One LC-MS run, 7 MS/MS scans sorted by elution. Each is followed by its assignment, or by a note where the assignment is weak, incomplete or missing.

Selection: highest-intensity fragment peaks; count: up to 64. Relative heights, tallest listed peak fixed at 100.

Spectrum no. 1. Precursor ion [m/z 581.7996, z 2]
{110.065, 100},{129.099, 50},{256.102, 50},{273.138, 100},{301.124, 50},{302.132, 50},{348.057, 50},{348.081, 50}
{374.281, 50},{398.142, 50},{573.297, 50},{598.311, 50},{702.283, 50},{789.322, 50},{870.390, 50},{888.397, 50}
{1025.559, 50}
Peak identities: a2 at 273.138, b2 at 301.124, y3 at 374.281, b3-H2O at 398.142, prec-NH3^2 at 573.297, b6 at 702.283, b7 at 789.322, b8-H2O at 870.390, b8 at 888.397
Top hit: HYDSAQSVKK
Probability correct: 90%
Other contenders: n/a
Error: +5.9 ppm
Explained intensity: 53%

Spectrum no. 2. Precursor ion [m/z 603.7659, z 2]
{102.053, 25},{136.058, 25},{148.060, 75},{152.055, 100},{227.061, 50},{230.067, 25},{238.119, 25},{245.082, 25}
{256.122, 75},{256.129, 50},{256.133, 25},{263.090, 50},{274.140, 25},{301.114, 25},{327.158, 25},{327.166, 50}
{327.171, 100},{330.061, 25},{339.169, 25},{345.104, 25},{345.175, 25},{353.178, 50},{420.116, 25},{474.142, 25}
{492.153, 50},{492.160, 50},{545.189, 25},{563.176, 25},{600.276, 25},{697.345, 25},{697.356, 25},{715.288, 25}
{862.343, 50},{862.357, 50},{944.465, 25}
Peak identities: y1 at 148.060, y2-H2O at 245.082, b3-H2O at 256.129, y2 at 263.090, b3 at 274.140, internal-AGGD at 301.114, b4-H2O at 327.166, internal-GGDD at 345.104, b4 at 345.175, y5-H2O at 474.142, y5 at 492.160, y6-H2O at 545.189, b8-H2O at 697.356, y9 at 862.343
Top hit: TATAPTTAGGDDE
Probability correct: 90%
Other contenders: n/a
Error: +10.3 ppm
Explained intensity: 39%

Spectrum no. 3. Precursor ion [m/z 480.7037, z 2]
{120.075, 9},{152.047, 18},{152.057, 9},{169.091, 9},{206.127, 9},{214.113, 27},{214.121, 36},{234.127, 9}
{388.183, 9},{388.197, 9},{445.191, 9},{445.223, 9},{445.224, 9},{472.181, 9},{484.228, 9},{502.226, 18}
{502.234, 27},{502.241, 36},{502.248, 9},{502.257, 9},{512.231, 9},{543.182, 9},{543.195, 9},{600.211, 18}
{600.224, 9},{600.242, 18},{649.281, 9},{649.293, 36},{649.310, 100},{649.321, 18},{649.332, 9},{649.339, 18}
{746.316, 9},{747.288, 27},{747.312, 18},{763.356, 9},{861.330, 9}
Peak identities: b2 at 214.121, y4-H3PO4 at 388.197, y5-H3PO4 at 445.223, y6-H3PO4 at 502.234, y5 at 543.195, y6 at 600.211, y7-H3PO4 at 649.310, y7 at 747.288, y8-H3PO4 at 763.356, y8 at 861.330
Top hit: VNFGGGS(ph)SR
Probability correct: 50%
Other contenders: VNFGGGSS(ph)R 50%
The site of the modification is ambiguous.

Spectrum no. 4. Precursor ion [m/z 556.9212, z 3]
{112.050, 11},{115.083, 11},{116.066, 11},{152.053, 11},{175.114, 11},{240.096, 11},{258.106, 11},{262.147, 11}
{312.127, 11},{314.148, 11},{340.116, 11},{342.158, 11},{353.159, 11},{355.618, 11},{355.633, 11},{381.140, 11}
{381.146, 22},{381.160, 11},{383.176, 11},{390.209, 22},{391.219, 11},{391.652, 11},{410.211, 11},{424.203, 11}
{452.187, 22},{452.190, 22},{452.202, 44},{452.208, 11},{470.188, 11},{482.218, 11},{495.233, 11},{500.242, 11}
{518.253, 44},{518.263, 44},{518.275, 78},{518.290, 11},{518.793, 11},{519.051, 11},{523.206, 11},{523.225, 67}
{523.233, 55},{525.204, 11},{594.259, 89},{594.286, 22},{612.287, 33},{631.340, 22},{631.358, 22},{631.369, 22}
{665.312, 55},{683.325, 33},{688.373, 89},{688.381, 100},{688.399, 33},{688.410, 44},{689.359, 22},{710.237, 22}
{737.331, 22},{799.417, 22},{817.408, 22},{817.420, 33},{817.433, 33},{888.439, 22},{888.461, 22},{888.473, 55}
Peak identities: y2 at 262.147, y3 at 390.209, y4 at 518.263, y5 at 631.358, y6 at 688.373, b9 at 710.237, y7-H2O at 799.417, y7 at 817.420, y8 at 888.461
Top hit: S(ph)SGGGAAAAAAEGLQQSR
Probability correct: 55%
Other contenders: SS(ph)GGGAAAAAAEGLQQSR 35%
The site of the modification is ambiguous.

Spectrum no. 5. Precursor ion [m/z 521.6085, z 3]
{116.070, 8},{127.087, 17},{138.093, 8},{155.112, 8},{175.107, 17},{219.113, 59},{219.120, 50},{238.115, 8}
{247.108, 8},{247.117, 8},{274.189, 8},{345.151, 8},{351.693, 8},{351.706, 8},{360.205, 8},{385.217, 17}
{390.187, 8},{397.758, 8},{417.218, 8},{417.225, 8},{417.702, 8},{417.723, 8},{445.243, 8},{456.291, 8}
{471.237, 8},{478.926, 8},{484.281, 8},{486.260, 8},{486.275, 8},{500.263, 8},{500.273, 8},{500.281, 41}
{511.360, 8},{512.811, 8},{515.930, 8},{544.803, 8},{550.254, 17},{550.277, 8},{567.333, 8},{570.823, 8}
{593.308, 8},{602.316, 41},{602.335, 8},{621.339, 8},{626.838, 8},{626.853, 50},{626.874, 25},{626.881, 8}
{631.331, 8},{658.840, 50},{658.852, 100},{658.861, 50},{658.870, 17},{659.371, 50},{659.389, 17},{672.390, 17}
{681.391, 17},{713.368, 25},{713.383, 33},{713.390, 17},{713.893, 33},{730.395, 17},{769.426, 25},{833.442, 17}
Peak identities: a2 at 219.120, b2 at 247.108, y2 at 274.189, y7-CH4SO^2 at 385.217, y7^2 at 417.218, y7^2 isotope at 417.723, prec-CH4SO^3 at 500.273, prec-NH3^3 at 515.930, y9^2 at 544.803, y4 at 550.277, y10-H2O^2 at 593.308, y10^2 at 602.316, b5 at 631.331, y11^2 at 658.852, b6-NH3 at 713.368, b6 at 730.395, y7-CH4SO at 769.426
Top hit: M(ox)VIDRVPSVEM(ox)VR
Probability correct: 99%
Other contenders: n/a
Error: +5.1 ppm
Explained intensity: 31%

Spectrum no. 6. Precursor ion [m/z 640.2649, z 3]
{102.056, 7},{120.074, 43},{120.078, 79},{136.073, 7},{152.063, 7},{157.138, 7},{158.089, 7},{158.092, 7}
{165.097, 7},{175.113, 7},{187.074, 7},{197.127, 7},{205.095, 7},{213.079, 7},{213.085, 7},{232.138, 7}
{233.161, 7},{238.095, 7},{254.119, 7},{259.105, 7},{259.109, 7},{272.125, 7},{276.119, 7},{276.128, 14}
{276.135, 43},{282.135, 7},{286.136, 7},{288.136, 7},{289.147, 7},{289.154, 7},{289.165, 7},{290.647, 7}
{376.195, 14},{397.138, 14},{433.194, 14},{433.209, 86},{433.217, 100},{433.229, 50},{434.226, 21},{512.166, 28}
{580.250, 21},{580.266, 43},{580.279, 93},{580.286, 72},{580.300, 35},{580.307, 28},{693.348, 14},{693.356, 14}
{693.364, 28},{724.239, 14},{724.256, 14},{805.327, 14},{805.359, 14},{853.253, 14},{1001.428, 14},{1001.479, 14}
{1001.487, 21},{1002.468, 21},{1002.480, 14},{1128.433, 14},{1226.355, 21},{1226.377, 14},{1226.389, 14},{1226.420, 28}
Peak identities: immonium E at 102.056, y1-NH3 at 158.092, y2 at 232.138, internal-GSGG at 259.105, b2-NH3 at 259.109, b2 at 276.135, y6-NH3^2 at 282.135, y3 at 289.165, y6^2 at 290.647, y4 at 376.195, y5 at 433.217, y6 at 580.286, y7 at 693.364, b10 at 1226.389
Top hit: FQPDPDS(ph)DDELFGSGGR
Probability correct: 90%
Other contenders: n/a
Error: +16.2 ppm
Explained intensity: 25%

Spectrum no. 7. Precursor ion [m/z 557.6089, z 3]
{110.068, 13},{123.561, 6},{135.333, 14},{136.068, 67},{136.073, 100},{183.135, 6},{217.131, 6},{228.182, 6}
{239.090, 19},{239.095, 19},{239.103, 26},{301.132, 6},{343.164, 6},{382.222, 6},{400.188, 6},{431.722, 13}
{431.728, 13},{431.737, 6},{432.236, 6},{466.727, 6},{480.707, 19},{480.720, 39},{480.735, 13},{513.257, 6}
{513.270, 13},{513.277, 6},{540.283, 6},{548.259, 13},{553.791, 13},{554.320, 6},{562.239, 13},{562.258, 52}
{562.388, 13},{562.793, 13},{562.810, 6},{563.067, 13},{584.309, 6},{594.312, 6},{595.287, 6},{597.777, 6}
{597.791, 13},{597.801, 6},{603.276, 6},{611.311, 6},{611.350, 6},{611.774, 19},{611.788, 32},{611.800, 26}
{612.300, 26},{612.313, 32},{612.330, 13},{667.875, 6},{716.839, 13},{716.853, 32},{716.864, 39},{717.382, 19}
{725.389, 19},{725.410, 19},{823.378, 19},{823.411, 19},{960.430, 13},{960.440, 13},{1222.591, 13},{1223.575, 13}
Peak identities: immonium Y at 136.073, a2 at 228.182, y2 at 239.103, internal-HY at 301.132, b4-H3PO4 at 382.222, b8-H3PO4^2 at 431.728, b8^2 at 480.720, b9-H3PO4^2 at 513.257, b9^2 at 562.258, b10-H3PO4^2 at 562.793, b10-NH3^2 at 603.276, b10^2 at 611.788, b6-H3PO4 at 612.313, b12-H3PO4^2 at 667.875, b12^2 at 716.853, b7-H3PO4 at 725.389, b7 at 823.378, b8 at 960.430
Top hit: RVGS(ph)TEIHYVPLYG
Probability correct: 65%
Other contenders: RVGST(ph)EIHYVPLYG 30%
The site of the modification is ambiguous.

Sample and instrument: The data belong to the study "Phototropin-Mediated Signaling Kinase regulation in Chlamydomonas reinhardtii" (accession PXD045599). The sample was prepared from Chlamydomonas reinhardtii. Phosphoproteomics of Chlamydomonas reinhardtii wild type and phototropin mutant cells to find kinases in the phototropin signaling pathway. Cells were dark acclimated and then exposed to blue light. Cleaved with trypsin. These spectra were measured on TripleTOF 5600.